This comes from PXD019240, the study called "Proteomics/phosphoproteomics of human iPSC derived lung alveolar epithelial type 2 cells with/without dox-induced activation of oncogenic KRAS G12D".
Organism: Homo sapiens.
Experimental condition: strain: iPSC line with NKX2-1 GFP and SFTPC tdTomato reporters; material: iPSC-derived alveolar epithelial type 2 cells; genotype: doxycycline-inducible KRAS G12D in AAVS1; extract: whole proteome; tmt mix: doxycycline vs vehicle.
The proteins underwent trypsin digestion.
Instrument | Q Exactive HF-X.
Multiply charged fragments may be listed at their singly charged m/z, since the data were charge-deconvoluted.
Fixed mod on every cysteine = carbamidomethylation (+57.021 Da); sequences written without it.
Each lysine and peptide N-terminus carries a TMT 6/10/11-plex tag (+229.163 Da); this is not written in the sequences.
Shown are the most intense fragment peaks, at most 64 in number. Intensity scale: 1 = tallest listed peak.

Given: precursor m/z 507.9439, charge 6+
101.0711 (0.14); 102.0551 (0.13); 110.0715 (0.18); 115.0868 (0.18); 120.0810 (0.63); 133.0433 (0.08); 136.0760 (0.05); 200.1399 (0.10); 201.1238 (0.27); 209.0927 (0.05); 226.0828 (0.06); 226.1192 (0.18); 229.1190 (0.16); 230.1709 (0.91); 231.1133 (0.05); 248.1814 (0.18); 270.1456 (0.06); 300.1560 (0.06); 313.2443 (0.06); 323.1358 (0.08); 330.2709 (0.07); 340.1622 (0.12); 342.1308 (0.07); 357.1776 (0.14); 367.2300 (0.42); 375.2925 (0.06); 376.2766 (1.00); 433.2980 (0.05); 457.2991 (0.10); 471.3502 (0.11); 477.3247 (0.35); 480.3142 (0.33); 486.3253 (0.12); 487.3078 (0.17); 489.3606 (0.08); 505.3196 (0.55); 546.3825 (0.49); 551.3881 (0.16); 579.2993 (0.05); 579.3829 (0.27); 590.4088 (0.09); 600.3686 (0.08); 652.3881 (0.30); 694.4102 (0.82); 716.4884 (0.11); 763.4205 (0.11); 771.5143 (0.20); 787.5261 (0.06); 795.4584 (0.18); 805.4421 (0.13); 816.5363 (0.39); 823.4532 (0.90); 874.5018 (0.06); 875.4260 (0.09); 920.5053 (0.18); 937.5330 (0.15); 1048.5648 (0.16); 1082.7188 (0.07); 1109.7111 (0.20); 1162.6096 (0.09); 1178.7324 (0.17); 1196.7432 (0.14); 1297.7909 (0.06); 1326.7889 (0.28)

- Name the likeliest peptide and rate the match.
  HLVDEPQNLIKQNCDQFEK 0.99

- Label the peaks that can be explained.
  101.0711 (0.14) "immonium Q"; 102.0551 (0.13) "immonium E"; 110.0715 (0.18) "immonium H"; 115.0868 (0.18) "unassigned"; 120.0810 (0.63) "immonium F"; 133.0433 (0.08) "immonium C(cam)"; 136.0760 (0.05) "unassigned"; 200.1399 (0.10) "unassigned"; 201.1238 (0.27) "unassigned"; 209.0927 (0.05) "unassigned"; 226.0828 (0.06) "unassigned"; 226.1192 (0.18) "PQ internal"; 229.1190 (0.16) "unassigned"; 230.1709 (0.91) "tag ion"; 231.1133 (0.05) "unassigned"; 248.1814 (0.18) "unassigned"; 270.1456 (0.06) "unassigned"; 300.1560 (0.06) "unassigned"; 313.2443 (0.06) "unassigned"; 323.1358 (0.08) "unassigned"; 330.2709 (0.07) "unassigned"; 340.1622 (0.12) "PQN internal"; 342.1308 (0.07) "DEP internal"; 357.1776 (0.14) "unassigned"; 367.2300 (0.42) "b1"; 375.2925 (0.06) "unassigned"; 376.2766 (1.00) "y1"; 433.2980 (0.05) "unassigned"; 457.2991 (0.10) "unassigned"; 471.3502 (0.11) "IK internal"; 477.3247 (0.35) "unassigned"; 480.3142 (0.33) "b2"; 486.3253 (0.12) "KQ internal"; 487.3078 (0.17) "y2-H2O"; 489.3606 (0.08) "unassigned"; 505.3196 (0.55) "y2"; 546.3825 (0.49) "unassigned"; 551.3881 (0.16) "a3"; 579.2993 (0.05) "unassigned"; 579.3829 (0.27) "b3"; 590.4088 (0.09) "unassigned"; 600.3686 (0.08) "KQN internal"; 652.3881 (0.30) "y3"; 694.4102 (0.82) "b4"; 716.4884 (0.11) "unassigned"; 763.4205 (0.11) "y4-NH3"; 771.5143 (0.20) "unassigned"; 787.5261 (0.06) "unassigned"; 795.4584 (0.18) "a5"; 805.4421 (0.13) "b5-H2O"; 816.5363 (0.39) "unassigned"; 823.4532 (0.90) "b5"; 874.5018 (0.06) "unassigned"; 875.4260 (0.09) "unassigned"; 920.5053 (0.18) "b6"; 937.5330 (0.15) "unassigned"; 1048.5648 (0.16) "b7"; 1082.7188 (0.07) "unassigned"; 1109.7111 (0.20) "unassigned"; 1162.6096 (0.09) "b8"; 1178.7324 (0.17) "unassigned"; 1196.7432 (0.14) "unassigned"; 1297.7909 (0.06) "unassigned"; 1326.7889 (0.28) "unassigned"

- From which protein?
  Albumin (ALB, P02769, Bos taurus), residues 402 to 420.

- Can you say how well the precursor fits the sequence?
  Since the calculated m/z is 507.9442, the error works out to -0.5 ppm.

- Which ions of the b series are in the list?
  b1, b2, b3, b4, b5, b6, b7 and b8.